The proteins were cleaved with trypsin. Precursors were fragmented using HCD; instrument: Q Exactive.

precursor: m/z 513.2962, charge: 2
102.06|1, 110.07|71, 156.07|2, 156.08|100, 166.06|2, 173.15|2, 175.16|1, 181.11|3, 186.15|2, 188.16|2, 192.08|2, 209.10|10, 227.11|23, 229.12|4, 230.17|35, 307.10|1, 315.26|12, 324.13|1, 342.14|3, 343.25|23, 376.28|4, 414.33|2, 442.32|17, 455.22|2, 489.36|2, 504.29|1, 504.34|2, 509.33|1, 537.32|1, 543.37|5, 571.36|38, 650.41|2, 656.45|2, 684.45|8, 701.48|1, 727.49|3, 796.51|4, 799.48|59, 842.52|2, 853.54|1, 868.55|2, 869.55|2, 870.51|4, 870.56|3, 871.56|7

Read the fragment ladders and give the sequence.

With m/z 513.2962 and charge 2+, the precursor has a neutral mass of 1024.578 Da.

y fragments, read from the C-terminus, starting with one water and one proton (19.018):
y1 156.08: +137.06 = H
y2 227.11: +71.03 = A
y3 342.14: +115.03 = D
y4 455.22: +113.08 = L/I
MH+ minus the last y ion: 570.37 = unidentified residues

For the b series, read from the N-terminus and start from a proton (1.007):
b1 343.25: +342.24 = L/I with the terminal +229.16
b2 442.32: +99.07 = V
b3 571.36: +129.04 = E
b4 684.45: +113.09 = L/I
b5 799.48: +115.03 = D
b6 870.51: +71.03 = A
Step from the final b ion to the whole peptide (MH+ - H2O): 137.06 = H

We match the spectrum to [+229.1629]-IVEIDAH, calculated mass 1024.576 Da. Caveat: nothing in these steps tells L from I.

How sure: 0.99
Fragment assignments: 102.06 (Imm-E) | 110.07 (Imm-H) | 156.08 (y1) | 209.10 (y2-H2O) | 227.11 (y2) | 229.12 (internal VE) | 230.17 (tag ion) | 315.26 (a1) | 324.13 (y3-H2O) | 342.14 (y3) | 343.25 (b1) | 414.33 (a2) | 442.32 (b2) | 455.22 (y4) | 504.29 (parent-H2O^2+) | 543.37 (a3) | 571.36 (b3) | 656.45 (a4) | 684.45 (b4) | 799.48 (b5) | 842.52 (a6) | 870.51 (b6)